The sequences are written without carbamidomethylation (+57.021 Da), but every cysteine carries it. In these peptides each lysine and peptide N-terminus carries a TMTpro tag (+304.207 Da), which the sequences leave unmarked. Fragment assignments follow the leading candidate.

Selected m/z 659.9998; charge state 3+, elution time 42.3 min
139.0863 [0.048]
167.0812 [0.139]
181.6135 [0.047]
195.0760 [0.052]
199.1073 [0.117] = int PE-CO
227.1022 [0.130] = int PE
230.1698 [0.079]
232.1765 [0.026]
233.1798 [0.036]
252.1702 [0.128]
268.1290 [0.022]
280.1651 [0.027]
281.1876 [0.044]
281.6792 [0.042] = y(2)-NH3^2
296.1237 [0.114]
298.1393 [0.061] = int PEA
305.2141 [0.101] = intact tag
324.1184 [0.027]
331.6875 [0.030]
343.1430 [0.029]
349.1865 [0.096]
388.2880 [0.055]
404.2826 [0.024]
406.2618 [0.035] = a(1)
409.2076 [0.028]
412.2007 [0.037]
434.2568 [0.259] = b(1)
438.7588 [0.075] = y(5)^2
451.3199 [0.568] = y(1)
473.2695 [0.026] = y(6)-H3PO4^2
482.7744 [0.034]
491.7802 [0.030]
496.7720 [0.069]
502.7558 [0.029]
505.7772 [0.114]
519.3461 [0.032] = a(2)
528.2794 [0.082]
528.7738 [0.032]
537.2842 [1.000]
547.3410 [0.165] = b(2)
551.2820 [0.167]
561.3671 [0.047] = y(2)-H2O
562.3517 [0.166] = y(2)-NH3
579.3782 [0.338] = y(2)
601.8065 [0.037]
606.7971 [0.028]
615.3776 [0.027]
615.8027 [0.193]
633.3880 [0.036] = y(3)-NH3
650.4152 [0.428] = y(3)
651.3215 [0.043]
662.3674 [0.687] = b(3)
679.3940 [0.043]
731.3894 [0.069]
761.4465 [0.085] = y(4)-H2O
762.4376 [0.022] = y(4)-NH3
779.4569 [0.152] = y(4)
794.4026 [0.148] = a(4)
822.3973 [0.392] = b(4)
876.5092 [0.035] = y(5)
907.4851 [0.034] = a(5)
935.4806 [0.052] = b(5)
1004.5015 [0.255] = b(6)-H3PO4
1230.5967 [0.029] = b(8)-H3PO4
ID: EIDCLS[Phospho]PEAQK
Estimated confidence: very high, 99%
Modified residues: phosphorylation on S6
Formula: C69[13C]14H139N16[15N]4O30PS
Error: +0.0 ppm
Share of listed intensity explained: 59%
Protein match: Leucine-rich repeat flightless-interacting protein 1 (LRRFIP1, Q32MZ4)
Organism: Homo sapiens
Observed mass: 1976.978 Da
Residues the ladder does not order: none

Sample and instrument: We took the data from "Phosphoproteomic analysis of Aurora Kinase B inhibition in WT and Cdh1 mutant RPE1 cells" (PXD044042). Sample organism: Homo sapiens. The sample: strain: RPE1; material: cells; tmt mix: wild type and Cdh1 mutant, barasertib and untreated. Cleaved with trypsin. Instrument: Orbitrap Eclipse (fragmentation by HCD).